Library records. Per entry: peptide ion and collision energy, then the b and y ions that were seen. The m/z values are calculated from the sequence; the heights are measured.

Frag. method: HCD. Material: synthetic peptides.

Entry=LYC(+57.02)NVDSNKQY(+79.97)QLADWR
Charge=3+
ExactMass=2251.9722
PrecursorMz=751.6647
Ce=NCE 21
277.15 : 18 = b(2)
361.20 : 20 = y(2)
437.19 : 9 = b(3)
476.23 : 4 = y(3)
547.26 : 4 = y(4)
611.78 : 8 = b(10)^2+
644.30 : 3 = y(9)^2+
650.30 : 7 = b(5)
660.35 : 4 = y(5)
733.29 : 10 = b(11)^2+
744.84 : 7 = y(11)^2+
797.32 : 13 = b(12)^2+
802.35 : 33 = y(12)^2+
851.88 : 12 = y(13)^2+
853.87 : 3 = b(13)^2+
908.90 : 33 = y(14)^2+
946.90 : 22 = b(15)^2+
988.92 : 100 = y(15)^2+
1031.43 : 3 = y(7)
1070.45 : 14 = y(16)^2+

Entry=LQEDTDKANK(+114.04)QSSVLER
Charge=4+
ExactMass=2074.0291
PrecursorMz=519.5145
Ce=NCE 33
175.12 : 25 = y(1)
209.13 : 4 = y(3)^2+
242.15 : 39 = b(2)
304.16 : 18 = y(2)
417.25 : 84 = y(3)
451.22 : 2 = b(8)^2+
486.22 : 3 = b(4)
508.24 : 7 = b(9)^2+
516.31 : 51 = y(4)
530.79 : 4 = y(8)^2+
587.81 : 3 = y(9)^2+
591.30 : 4 = b(15)^3+
603.35 : 59 = y(5)
654.66 : 4 = y(16)^3+
687.38 : 7 = y(11)^2+
690.38 : 100 = y(6)
744.89 : 10 = y(12)^2+
795.42 : 10 = y(13)^2+
818.44 : 20 = y(7)
852.93 : 12 = y(14)^2+
1015.47 : 3 = b(9)
1060.57 : 4 = y(8)
1174.62 : 3 = y(9)

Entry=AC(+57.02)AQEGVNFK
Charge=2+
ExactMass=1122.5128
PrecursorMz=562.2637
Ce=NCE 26
147.11 : 4 = y(1)
232.08 : 54 = b(2)
294.18 : 7 = y(2)
303.11 : 13 = b(3)
408.22 : 14 = y(3)
411.21 : 1 = y(7)^2+
431.17 : 5 = b(4)
446.73 : 2 = y(8)^2+
507.29 : 3 = y(4)
526.75 : 22 = y(9)^2+
560.21 : 5 = b(5)
564.31 : 26 = y(5)
617.23 : 1 = b(6)
693.36 : 31 = y(6)
716.30 : 2 = b(7)
821.42 : 30 = y(7)
892.45 : 100 = y(8)
1052.48 : 1 = y(9)

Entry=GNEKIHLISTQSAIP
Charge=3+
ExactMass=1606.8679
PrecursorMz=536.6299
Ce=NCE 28
116.07 : 100 = y(1)
172.07 : 3 = b(2)
229.15 : 7 = y(2)
301.11 : 3 = b(3)
429.21 : 1 = b(4)
542.29 : 3 = b(5)
547.30 : 3 = b(10)^2+
611.33 : 12 = b(11)^2+
654.85 : 28 = b(12)^2+
679.35 : 2 = b(6)
690.37 : 63 = b(13)^2+
746.91 : 18 = b(14)^2+
792.44 : 3 = b(7)
905.52 : 8 = b(8)
992.55 : 2 = b(9)
1093.60 : 1 = b(10)
1379.73 : 3 = b(13)

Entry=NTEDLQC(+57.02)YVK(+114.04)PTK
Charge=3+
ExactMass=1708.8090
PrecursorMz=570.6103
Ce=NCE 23
147.11 : 19 = y(1)
216.10 : 35 = b(2)
343.71 : 12 = y(5)^2+
345.21 : 58 = y(3)
425.25 : 8 = y(6)^2+
460.17 : 8 = b(4)
505.26 : 31 = y(7)^2+
569.29 : 11 = y(8)^2+
573.25 : 7 = b(5)
587.35 : 57 = y(4)
625.83 : 8 = y(9)^2+
683.35 : 36 = y(10)^2+
686.42 : 54 = y(5)
701.31 : 10 = b(6)
747.87 : 100 = y(11)^2+
798.39 : 29 = y(12)^2+
849.48 : 30 = y(6)
861.34 : 9 = b(7)
1009.51 : 34 = y(7)

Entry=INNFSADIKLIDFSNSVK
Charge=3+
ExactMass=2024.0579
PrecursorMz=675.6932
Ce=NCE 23
228.13 : 39 = b(2)
342.18 : 11 = b(3)
575.83 : 17 = y(10)^2+
632.37 : 17 = y(11)^2+
681.36 : 11 = y(6)
689.88 : 11 = y(12)^2+
725.40 : 17 = y(13)^2+
768.92 : 61 = y(14)^2+
796.38 : 22 = y(7)
842.45 : 39 = y(15)^2+
899.47 : 100 = y(16)^2+
909.47 : 11 = y(8)
956.49 : 56 = y(17)^2+
1022.55 : 11 = y(9)

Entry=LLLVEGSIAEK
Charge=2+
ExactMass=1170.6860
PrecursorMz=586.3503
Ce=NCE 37
147.11 : 9 = y(1)
227.18 : 100 = b(2)
276.16 : 11 = y(2)
340.26 : 18 = b(3)
347.19 : 35 = y(3)
460.28 : 10 = y(4)
547.31 : 7 = y(5)
604.33 : 34 = y(6)
733.37 : 58 = y(7)
832.44 : 44 = y(8)
945.53 : 37 = y(9)
1058.61 : 4 = y(10)

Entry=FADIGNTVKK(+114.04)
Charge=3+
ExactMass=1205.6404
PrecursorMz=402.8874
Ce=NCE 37
219.11 : 52 = b(2)
261.16 : 41 = y(1)
334.14 : 51 = b(3)
389.25 : 100 = y(2)
488.32 : 20 = y(3)
589.37 : 16 = y(4)
703.41 : 68 = y(5)
760.43 : 30 = y(6)

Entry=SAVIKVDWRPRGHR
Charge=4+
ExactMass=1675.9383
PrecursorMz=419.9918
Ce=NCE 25
159.08 : 9 = b(2)
175.12 : 4 = y(1)
258.14 : 5 = b(3)
322.18 : 100 = y(7)^3+
371.23 : 2 = b(4)
393.55 : 2 = y(9)^3+
436.25 : 17 = y(10)^3+
436.92 : 3 = b(11)^3+
473.94 : 44 = y(11)^3+
482.77 : 8 = y(7)^2+
501.62 : 4 = b(13)^3+
506.96 : 56 = y(12)^3+
530.64 : 7 = y(13)^3+
589.82 : 2 = y(9)^2+
653.87 : 2 = y(10)^2+
713.42 : 15 = b(7)

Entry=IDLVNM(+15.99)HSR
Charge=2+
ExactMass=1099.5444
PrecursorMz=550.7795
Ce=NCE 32
175.12 : 28 = y(1)
229.12 : 68 = b(2)
262.15 : 21 = y(2)
330.65 : 16 = y(5)^2+
342.20 : 53 = b(3)
380.18 : 27 = y(6)^2+
399.21 : 19 = y(3)
436.72 : 57 = y(7)^2+
441.27 : 5 = b(4)
494.24 : 46 = y(8)^2+
546.25 : 15 = y(4)
555.31 : 2 = b(5)
660.29 : 100 = y(5)
702.35 : 4 = b(6)
759.36 : 47 = y(6)
839.41 : 4 = b(7)
872.44 : 32 = y(7)
987.47 : 36 = y(8)

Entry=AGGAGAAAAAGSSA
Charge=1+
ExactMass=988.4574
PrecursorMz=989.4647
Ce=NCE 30
177.09 : 2 = y(2)
186.09 : 3 = b(3)
257.12 : 11 = b(4)
264.12 : 2 = y(3)
314.15 : 15 = b(5)
321.14 : 4 = y(4)
385.18 : 42 = b(6)
392.18 : 10 = y(5)
456.22 : 70 = b(7)
463.21 : 13 = y(6)
527.26 : 100 = b(8)
534.25 : 15 = y(7)
598.29 : 84 = b(9)
605.29 : 6 = y(8)
669.33 : 33 = b(10)
676.33 : 3 = y(9)
726.35 : 12 = b(11)
813.38 : 5 = b(12)
861.41 : 3 = y(12)
900.42 : 4 = b(13)

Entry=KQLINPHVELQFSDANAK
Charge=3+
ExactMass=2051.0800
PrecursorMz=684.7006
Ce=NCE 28
147.11 : 23 = y(1)
218.15 : 17 = y(2)
257.16 : 11 = b(2)
332.19 : 17 = y(3)
370.24 : 18 = b(3)
403.23 : 55 = y(4)
416.25 : 98 = b(7)^2+
465.78 : 52 = b(8)^2+
483.33 : 14 = b(4)
518.26 : 15 = y(5)
530.30 : 92 = b(9)^2+
586.84 : 51 = b(10)^2+
597.37 : 25 = b(5)
605.29 : 45 = y(6)
650.87 : 51 = b(11)^2+
679.84 : 35 = y(12)^2+
694.42 : 15 = b(6)
724.41 : 18 = b(12)^2+
728.36 : 78 = y(13)^2+
752.36 : 83 = y(7)
767.92 : 3 = b(13)^2+
785.39 : 31 = y(14)^2+
825.44 : 34 = b(14)^2+
831.48 : 23 = b(7)
841.93 : 34 = y(15)^2+
860.95 : 15 = b(15)^2+
880.42 : 63 = y(8)
898.47 : 100 = y(16)^2+
917.98 : 5 = b(16)^2+
930.55 : 5 = b(8)
953.49 : 29 = b(17)^2+
962.50 : 69 = y(17)^2+
993.50 : 51 = y(9)
1059.59 : 3 = b(9)
1122.54 : 82 = y(10)
1221.61 : 46 = y(11)
1455.72 : 3 = y(13)

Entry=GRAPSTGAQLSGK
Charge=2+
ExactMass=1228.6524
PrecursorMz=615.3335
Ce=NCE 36
147.11 : 28 = y(1)
204.13 : 59 = y(2)
214.13 : 13 = b(2)
285.17 : 10 = b(3)
291.17 : 82 = y(3)
314.16 : 4 = b(7)^2+
349.68 : 28 = b(8)^2+
404.25 : 26 = y(4)
413.71 : 15 = b(9)^2+
469.25 : 6 = b(5)
470.25 : 7 = b(10)^2+
473.25 : 5 = y(10)^2+
508.77 : 2 = y(11)^2+
513.77 : 3 = b(11)^2+
532.31 : 4 = y(5)
570.30 : 9 = b(6)
603.35 : 3 = y(6)
627.32 : 29 = b(7)
660.37 : 5 = y(7)
698.36 : 53 = b(8)
761.42 : 3 = y(8)
826.42 : 100 = b(9)
848.45 : 6 = y(9)
939.50 : 25 = b(10)
945.50 : 11 = y(10)
1016.54 : 6 = y(11)
1026.53 : 20 = b(11)
1083.55 : 14 = b(12)

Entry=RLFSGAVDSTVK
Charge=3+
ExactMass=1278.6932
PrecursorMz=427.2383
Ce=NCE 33
147.11 : 47 = y(1)
246.18 : 19 = y(2)
270.19 : 15 = b(2)
347.23 : 8 = y(3)
417.26 : 14 = b(3)
434.26 : 29 = y(4)
504.29 : 9 = b(4)
549.29 : 85 = y(5)
561.31 : 100 = b(5)
632.35 : 83 = b(6)
648.36 : 35 = y(6)
719.39 : 5 = y(7)
776.41 : 4 = y(8)